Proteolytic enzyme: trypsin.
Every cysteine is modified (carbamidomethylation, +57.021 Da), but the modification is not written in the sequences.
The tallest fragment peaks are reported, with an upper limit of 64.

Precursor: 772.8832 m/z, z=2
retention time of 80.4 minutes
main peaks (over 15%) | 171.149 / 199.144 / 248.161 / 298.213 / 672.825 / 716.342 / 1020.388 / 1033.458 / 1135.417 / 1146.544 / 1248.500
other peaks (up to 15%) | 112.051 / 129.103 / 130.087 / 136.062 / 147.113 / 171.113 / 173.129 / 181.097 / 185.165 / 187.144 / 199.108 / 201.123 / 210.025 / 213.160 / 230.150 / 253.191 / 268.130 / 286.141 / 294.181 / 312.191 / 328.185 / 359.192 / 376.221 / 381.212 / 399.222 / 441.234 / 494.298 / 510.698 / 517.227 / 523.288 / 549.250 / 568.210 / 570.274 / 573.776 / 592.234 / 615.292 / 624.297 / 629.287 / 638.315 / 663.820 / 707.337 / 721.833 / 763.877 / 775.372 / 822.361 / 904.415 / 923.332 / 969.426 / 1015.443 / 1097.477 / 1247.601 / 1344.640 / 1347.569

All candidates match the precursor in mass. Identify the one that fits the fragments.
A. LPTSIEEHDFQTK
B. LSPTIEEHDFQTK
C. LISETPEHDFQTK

It is B, LSPTIEEHDFQTK.

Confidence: very strong
Fragment assignments:
m/z 147.113: y1
m/z 248.161: y2
m/z 376.221: y3
m/z 523.288: y4
m/z 638.315: y5
m/z 775.372: y6
m/z 904.415: y7
m/z 1033.458: y8
m/z 1146.544: y9
m/z 573.776: y9++
m/z 1247.601: y10
m/z 624.297: y10++
m/z 1344.640: y11
m/z 672.825: y11++
m/z 716.342: y12++
m/z 201.123: b2
m/z 399.222: b4
m/z 129.103: y1-H2O
m/z 130.087: y1-NH3
m/z 230.150: y2-H2O
m/z 359.192: y3-NH3
m/z 1015.443: y8-H2O
m/z 615.292: y10-H2O++
m/z 663.820: y11-H2O++
m/z 707.337: y12-H2O++
m/z 381.212: b4-H2O
m/z 494.298: b5-H2O
m/z 173.129: a2
m/z 763.877: precursor-H2O++
m/z 171.113: PT-CO internal
m/z 181.097: PT-H2O internal
m/z 199.108: PT internal
m/z 268.130: SPT-H2O internal
m/z 286.141: SPT internal
m/z 294.181: PTI-H2O internal
m/z 312.191: PTI internal
m/z 441.234: PTIE internal
m/z 570.274: PTIEE internal
Likely also present: VVVLDPSEDCPCR, charge 2, m/z 773.36; its peaks: b2 199.144, b3 298.213, y4 592.234, y7 923.332, y8 1020.388, y9 1135.417, y10 1248.500, y11 1347.569